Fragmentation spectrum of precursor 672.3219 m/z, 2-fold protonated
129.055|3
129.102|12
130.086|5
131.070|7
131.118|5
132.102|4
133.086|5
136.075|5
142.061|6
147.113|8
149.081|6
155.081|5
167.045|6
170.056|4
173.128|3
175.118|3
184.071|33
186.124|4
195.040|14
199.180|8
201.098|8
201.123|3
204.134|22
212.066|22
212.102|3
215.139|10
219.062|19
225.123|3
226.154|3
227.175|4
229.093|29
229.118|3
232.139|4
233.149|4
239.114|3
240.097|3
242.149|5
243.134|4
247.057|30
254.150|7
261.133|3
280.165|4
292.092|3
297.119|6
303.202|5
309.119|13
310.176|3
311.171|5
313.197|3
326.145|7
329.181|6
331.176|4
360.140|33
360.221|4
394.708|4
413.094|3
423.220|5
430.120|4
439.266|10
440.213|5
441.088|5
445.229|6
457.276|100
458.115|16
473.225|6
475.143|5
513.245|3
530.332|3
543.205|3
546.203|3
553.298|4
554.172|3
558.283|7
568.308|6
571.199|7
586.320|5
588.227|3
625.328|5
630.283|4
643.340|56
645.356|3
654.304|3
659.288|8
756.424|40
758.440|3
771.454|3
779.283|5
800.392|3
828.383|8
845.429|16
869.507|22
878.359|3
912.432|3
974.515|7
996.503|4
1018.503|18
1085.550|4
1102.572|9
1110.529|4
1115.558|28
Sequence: NNPC[+45.9877]LIGEPGVGK (0.99)
Calculated mass: 1342.6373 Da | Precursor error: -6.0 ppm | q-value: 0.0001 | Neutral mass: 1342.629 Da | Residues the ladder does not order: none
Peak labels:
- 147.113: y1
- 204.134: y2
- 303.202: y3
- 360.221: y4
- 457.276: y5
- 586.320: y6
- 643.340: y7
- 756.424: y8
- 869.507: y9
- 1018.503: y10
- 1115.558: y11
- 558.283: y11^2+
- 229.093: b2
- 326.145: b3
- 475.143: b4
- 588.227: b5
- 129.102: y1-H2O
- 130.086: y1-NH3
- 186.124: y2-H2O
- 568.308: y6-H2O
- 625.328: y7-H2O
- 212.066: b2-NH3
- 309.119: b3-NH3
- 458.115: b4-NH3
- 571.199: b5-NH3
- 201.098: a2
- 155.081: internal-PG
- 199.180: internal-LI-CO
- 212.102: internal-NP
- 219.062: internal-PC[+45.9877]-CO
- 227.175: internal-LI
- 247.057: internal-PC[+45.9877]
- 254.150: internal-PGV
- 311.171: internal-PGVG
- 360.140: internal-PC[+45.9877]L
- 473.225: internal-PC[+45.9877]LI
- 659.288: internal-PC[+45.9877]LIGE

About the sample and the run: The sample is from Marchantia polymorpha. Proteolysis was carried out with trypsin. For these measurements the instrument was Orbitrap Exploris 480 and fragmentation was done by HCD.